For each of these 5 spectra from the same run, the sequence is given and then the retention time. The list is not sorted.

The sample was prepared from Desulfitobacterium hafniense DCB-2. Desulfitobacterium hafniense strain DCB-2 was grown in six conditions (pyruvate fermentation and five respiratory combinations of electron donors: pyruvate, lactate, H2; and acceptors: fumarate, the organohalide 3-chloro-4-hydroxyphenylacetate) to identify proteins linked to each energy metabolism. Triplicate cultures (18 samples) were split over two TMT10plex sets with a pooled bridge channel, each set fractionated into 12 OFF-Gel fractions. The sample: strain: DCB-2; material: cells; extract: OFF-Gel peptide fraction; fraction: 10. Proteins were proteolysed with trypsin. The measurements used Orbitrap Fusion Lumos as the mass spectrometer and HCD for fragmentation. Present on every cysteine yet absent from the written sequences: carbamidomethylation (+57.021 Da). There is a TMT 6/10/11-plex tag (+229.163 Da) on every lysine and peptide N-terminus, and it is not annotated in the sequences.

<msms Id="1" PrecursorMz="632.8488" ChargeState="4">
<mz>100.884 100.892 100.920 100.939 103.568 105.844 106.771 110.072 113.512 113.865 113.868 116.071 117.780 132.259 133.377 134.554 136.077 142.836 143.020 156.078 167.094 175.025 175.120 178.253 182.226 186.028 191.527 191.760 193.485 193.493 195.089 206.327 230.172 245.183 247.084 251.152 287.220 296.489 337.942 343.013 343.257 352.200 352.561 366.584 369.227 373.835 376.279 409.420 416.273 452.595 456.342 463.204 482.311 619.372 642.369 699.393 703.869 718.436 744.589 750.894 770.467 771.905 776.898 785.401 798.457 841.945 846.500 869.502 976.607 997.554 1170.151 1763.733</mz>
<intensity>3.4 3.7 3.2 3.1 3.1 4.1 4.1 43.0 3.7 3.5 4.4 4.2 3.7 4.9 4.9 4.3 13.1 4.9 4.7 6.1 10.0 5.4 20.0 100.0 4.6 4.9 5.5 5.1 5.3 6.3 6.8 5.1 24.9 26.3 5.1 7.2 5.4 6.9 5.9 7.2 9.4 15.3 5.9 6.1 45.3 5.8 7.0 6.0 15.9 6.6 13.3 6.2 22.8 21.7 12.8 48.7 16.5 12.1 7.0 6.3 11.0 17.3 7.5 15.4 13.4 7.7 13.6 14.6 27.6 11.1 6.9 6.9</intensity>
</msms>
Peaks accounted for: 110.072 [Imm-H]; 136.077 [Imm-Y]; 167.094 [internal GH-CO]; 175.120 [y1]; 195.089 [internal GH]; 230.172 [cleaved tag]; 251.152 [internal HL]; 352.200 [y3-NH3]; 369.227 [y3]; 416.273 [b2]; 482.311 [y4]; 619.372 [y5]; 642.369 [b4]; 699.393 [b5]; 703.869 [b13²⁺]; 718.436 [y6]; 770.467 [a6]; 785.401 [b14²⁺]; 798.457 [b6]; 841.945 [b15²⁺]; 846.500 [y7]; 869.502 [b7]; 997.554 [b9]
Putative peptide: VSPEGVAAGHTGNYIQVHLPPR
P(correct): 99%
Recorded at 80.4 min

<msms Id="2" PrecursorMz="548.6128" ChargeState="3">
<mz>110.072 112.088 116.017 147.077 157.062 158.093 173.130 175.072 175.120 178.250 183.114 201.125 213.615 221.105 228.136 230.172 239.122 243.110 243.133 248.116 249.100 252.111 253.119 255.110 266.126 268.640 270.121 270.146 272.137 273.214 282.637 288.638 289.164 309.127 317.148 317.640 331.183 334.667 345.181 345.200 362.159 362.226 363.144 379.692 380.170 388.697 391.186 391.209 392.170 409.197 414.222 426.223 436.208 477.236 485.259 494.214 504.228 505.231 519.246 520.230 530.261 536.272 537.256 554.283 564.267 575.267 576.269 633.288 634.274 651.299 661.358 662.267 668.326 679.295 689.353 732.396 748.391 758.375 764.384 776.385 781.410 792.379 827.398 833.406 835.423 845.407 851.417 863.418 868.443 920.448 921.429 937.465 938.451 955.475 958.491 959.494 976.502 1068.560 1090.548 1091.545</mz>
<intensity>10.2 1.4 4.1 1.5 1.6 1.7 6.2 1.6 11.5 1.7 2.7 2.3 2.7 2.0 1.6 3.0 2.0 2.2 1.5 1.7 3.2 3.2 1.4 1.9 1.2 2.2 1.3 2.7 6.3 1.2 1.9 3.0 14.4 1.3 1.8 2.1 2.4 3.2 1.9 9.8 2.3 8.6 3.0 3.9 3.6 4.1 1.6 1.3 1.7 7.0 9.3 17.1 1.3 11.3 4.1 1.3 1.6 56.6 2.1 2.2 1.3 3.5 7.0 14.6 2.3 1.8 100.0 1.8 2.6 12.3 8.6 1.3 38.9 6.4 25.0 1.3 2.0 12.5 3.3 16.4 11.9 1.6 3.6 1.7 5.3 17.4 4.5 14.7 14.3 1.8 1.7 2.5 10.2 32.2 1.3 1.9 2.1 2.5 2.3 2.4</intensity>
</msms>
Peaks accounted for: 110.072 [Imm-H]; 112.088 [Imm-R-NH3]; 147.077 [internal SS-CO]; 157.062 [internal SS-H2O]; 158.093 [y1-NH3]; 173.130 [internal IS-CO]; 175.072 [internal SS]; 175.120 [y1]; 183.114 [internal IS-H2O]; 201.125 [internal IS]; 213.615 [y3²⁺]; 228.136 [internal LN]; 230.172 [cleaved tag]; 243.110 [internal NQ]; 252.111 [internal HN]; 266.126 [internal QH]; 272.137 [y2-NH3]; 289.164 [y2]; 334.667 [y5²⁺]; 345.200 [b1]; 380.170 [internal NQH]; 391.209 [y6²⁺]; 409.197 [y3-NH3]; 426.223 [y3]; 477.236 [a2]; 494.214 [internal NQHN]; 505.231 [b2]; 536.272 [y4-H2O]; 537.256 [y4-NH3]; 554.283 [y4]; 576.269 [b3]; 651.299 [y5-NH3]; 661.358 [a4]; 668.326 [y5]; 689.353 [b4]; 748.391 [a5]; 758.375 [b5-H2O]; 764.384 [y6-NH3]; 776.385 [b5]; 781.410 [y6]; 835.423 [a6]; 845.407 [b6-H2O]; 851.417 [y7-NH3]; 863.418 [b6]; 868.443 [y7]; 937.465 [y8-H2O]; 938.451 [y8-NH3]; 955.475 [y8]; 958.491 [b7-H2O]; 976.502 [b7]; 1068.560 [y9]; 1090.548 [b8]; 1091.545 [b8+i]
Putative peptide: DCAISSLNQHNR
P(correct): 99%
Recorded at 55.9 min

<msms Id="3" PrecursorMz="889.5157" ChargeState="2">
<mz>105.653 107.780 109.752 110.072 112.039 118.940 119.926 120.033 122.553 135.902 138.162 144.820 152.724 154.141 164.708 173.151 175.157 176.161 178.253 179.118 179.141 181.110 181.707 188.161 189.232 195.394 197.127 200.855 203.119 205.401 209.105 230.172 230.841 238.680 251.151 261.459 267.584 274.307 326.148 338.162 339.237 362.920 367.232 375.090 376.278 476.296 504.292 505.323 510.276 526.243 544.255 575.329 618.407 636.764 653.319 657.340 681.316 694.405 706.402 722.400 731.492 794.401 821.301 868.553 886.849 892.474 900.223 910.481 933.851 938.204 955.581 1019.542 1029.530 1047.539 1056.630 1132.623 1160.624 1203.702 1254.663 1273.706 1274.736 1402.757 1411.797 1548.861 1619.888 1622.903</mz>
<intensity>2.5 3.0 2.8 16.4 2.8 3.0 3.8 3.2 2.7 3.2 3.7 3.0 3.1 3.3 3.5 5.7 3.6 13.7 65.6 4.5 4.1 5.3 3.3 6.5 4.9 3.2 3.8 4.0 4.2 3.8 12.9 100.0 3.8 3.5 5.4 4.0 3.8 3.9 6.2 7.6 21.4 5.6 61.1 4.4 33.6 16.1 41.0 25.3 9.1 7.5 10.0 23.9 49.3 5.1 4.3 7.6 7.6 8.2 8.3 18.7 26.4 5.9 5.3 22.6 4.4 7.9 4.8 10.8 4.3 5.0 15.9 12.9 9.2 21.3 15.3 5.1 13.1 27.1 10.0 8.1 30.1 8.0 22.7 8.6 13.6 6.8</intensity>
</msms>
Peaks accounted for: 110.072 [Imm-H]; 181.110 [internal HA-CO]; 209.105 [internal HA]; 230.172 [cleaved tag]; 251.151 [internal HI]; 326.148 [internal TSH]; 339.237 [a1]; 367.232 [b1]; 376.278 [y1]; 476.296 [a2]; 504.292 [b2]; 505.323 [y2]; 575.329 [b3]; 618.407 [y3]; 694.405 [a4]; 706.402 [y10²⁺]; 722.400 [b4]; 731.492 [y4]; 868.553 [y5]; 892.474 [b6-H2O]; 910.481 [b6]; 955.581 [y6]; 1019.542 [a7]; 1029.530 [b7-H2O]; 1047.539 [b7]; 1056.630 [y7]; 1132.623 [a8]; 1160.624 [b8]; 1203.702 [y8]; 1273.706 [b9]; 1274.736 [y9]; 1402.757 [b10]; 1411.797 [y10]
Putative peptide: HHAFTSHILEK
P(correct): 99%
Recorded at 60.8 min

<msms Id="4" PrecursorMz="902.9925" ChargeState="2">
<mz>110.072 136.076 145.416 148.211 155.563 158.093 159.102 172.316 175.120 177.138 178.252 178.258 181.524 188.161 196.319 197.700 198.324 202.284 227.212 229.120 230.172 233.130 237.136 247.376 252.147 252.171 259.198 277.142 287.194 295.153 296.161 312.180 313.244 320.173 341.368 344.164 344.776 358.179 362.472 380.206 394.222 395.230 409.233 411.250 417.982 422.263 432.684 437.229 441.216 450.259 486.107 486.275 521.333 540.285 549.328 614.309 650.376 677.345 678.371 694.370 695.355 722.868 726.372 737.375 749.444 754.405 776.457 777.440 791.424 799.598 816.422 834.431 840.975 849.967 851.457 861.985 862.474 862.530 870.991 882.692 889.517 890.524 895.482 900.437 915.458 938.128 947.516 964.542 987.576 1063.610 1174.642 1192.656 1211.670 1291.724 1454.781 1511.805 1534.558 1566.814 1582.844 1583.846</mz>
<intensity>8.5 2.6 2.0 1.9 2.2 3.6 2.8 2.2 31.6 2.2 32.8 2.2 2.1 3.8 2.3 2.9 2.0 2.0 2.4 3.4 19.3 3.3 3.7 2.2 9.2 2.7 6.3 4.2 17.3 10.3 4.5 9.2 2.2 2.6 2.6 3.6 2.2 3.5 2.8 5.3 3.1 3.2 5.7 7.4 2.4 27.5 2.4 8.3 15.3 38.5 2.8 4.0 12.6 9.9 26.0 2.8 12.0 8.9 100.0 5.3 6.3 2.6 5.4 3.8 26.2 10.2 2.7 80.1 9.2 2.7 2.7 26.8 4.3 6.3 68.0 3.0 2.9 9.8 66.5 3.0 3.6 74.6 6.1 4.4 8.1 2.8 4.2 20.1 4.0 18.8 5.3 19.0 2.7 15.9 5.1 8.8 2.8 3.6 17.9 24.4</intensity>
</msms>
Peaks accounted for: 110.072 [Imm-H]; 136.076 [Imm-Y]; 158.093 [y1-NH3]; 175.120 [y1]; 229.120 [internal VE]; 230.172 [cleaved tag]; 237.136 [internal VH]; 259.198 [a1]; 287.194 [b1]; 295.153 [y2-NH3]; 312.180 [y2]; 358.179 [internal PPY]; 394.222 [y3-NH3]; 411.250 [y3]; 422.263 [a2]; 450.259 [b2]; 521.333 [a3]; 549.328 [b3]; 650.376 [a4]; 678.371 [b4]; 749.444 [a5]; 754.405 [y6-CH4SO]; 777.440 [b5]; 851.457 [y7-CH4SO]; 862.530 [a6]; 870.991 [parent-CH4SO²⁺]; 890.524 [b6]; 915.458 [y7]; 964.542 [y8-CH4SO]; 987.576 [b7]; 1063.610 [y9-CH4SO]; 1192.656 [y10-CH4SO]; 1291.724 [y11-CH4SO]; 1454.781 [y12-CH4SO]
Putative peptide: GYVEVLPPYM(+15.99)VHR
P(correct): 99%
Recorded at 84.7 min

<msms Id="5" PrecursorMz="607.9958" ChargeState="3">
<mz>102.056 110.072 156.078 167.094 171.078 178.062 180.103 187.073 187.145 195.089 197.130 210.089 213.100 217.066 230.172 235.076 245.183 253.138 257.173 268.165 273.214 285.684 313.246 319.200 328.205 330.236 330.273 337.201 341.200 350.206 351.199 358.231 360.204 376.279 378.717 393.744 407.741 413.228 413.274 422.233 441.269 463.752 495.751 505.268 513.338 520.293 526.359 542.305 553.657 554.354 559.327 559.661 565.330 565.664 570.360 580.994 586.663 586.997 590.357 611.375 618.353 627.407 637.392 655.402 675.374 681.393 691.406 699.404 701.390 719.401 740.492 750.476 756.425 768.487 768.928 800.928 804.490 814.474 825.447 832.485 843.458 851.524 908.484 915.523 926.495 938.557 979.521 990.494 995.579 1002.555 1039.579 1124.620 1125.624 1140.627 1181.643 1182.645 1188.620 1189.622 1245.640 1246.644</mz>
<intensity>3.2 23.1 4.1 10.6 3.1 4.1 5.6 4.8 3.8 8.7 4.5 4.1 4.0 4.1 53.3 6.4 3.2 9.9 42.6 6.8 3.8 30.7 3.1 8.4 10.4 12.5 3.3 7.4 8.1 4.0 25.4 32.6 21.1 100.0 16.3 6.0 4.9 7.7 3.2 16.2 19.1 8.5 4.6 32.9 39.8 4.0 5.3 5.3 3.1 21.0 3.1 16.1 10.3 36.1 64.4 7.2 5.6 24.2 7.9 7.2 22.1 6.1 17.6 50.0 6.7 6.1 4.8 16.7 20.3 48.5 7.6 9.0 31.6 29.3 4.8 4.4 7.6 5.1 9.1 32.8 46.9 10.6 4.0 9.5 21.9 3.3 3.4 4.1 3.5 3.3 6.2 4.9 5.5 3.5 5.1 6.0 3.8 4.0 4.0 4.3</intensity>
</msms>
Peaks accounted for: 102.056 [Imm-E]; 110.072 [Imm-H]; 167.094 [internal GH-CO]; 187.073 [internal GE]; 195.089 [internal GH]; 217.066 [internal M(+15.99)S-H2O]; 230.172 [cleaved tag]; 235.076 [internal M(+15.99)S]; 257.173 [y2²⁺]; 285.684 [y3²⁺]; 330.236 [a1]; 341.200 [y4-H2O²⁺]; 350.206 [y4²⁺]; 358.231 [b1]; 376.279 [y1]; 378.717 [y5²⁺]; 413.228 [y6-H2O²⁺]; 422.233 [y6²⁺]; 441.269 [b2-CH4SO]; 463.752 [y7-CH4SO²⁺]; 495.751 [y7²⁺]; 505.268 [b2]; 513.338 [y2]; 554.354 [b3-CH4SO]; 570.360 [y3]; 586.663 [parent-CH4SO³⁺]; 590.357 [a3]; 618.353 [b3]; 655.402 [b4-CH4SO]; 681.393 [y4-H2O]; 691.406 [a4]; 699.404 [y4]; 701.390 [b4-H2O]; 719.401 [b4]; 756.425 [y5]; 768.487 [b5-CH4SO]; 804.490 [a5]; 814.474 [b5-H2O]; 825.447 [y6-H2O]; 832.485 [b5]; 843.458 [y6]; 915.523 [b6-CH4SO]; 926.495 [y7-CH4SO]; 979.521 [b6]; 990.494 [y7]; 1002.555 [b7-CH4SO]; 1039.579 [y8-CH4SO]; 1140.627 [y9-CH4SO]; 1188.620 [b9-CH4SO]; 1189.622 [b9-CH4SO+i]; 1245.640 [b10-CH4SO]; 1246.644 [b10-CH4SO+i]
Putative peptide: QM(+15.99)LTLM(+15.99)SGEGHK
P(correct): 99%
Recorded at 63.0 min